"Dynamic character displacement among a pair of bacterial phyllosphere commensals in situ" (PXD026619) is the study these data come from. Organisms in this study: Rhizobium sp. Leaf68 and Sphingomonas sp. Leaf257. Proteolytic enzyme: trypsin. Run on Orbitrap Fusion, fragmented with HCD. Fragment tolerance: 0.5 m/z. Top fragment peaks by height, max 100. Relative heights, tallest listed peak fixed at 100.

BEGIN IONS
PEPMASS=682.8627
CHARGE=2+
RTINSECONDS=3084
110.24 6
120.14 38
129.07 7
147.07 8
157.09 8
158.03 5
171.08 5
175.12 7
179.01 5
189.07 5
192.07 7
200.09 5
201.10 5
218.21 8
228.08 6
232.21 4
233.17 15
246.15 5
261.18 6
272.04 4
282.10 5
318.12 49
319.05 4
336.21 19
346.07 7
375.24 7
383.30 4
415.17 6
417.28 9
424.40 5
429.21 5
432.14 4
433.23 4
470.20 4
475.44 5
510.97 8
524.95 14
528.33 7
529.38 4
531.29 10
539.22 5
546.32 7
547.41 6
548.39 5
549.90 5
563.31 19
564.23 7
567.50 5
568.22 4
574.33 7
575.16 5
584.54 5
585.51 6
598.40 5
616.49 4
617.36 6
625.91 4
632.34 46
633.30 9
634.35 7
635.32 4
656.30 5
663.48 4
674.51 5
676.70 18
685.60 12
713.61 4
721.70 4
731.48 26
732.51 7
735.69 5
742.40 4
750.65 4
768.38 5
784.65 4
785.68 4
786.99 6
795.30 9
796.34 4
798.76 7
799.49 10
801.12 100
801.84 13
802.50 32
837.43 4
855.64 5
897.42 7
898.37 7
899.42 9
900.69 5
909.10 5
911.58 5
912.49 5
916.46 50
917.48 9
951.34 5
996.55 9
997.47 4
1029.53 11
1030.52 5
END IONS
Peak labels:
| m/z | ion |
|---|---|
| 916.46 | y9+ |
| 318.12 | b3-H2O+ |
| 632.34 | y6+ |
| 120.14 | imm(F) |
| 802.50 | y8+ |
| 731.48 | y7+ |
| 563.31 | b5+ |
| 336.21 | b3+ |
| 1029.53 | y10+ |
| 531.29 | y5+ |
| 899.42 | y9-NH3+ |
| 417.28 | y4+ |
| 917.48 | y9+ iso1 |
| 633.30 | y6+ iso1 |
| 218.21 | y2+ |
| 147.07 | y1+ |
| 546.32 | b5-NH3+ |
| 564.23 | b5+ iso1 |
| 732.51 | y7+ iso1 |
| 634.35 | b6+ |
| 617.36 | b6-NH3+ |
| 189.07 | b2+ |
| 171.08 | b2-H2O+ |
| 1030.52 | y10+ iso1 |
Leading candidate: STFINAVTNAQAK
Assignment confidence: firm
Could also be: nothing close
Mods: none; Molecular formula: C59H97N17O20; Monoisotopic mass: 1363.7096 Da; Precursor mass error: +0.9 ppm; Matched intensity: 42%; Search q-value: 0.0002; From protein: GTPase Obg (obgE, A0A7Y7QWC7); Position in protein: 173-185; Residues the ladder does not order: S1-T2, A10-Q11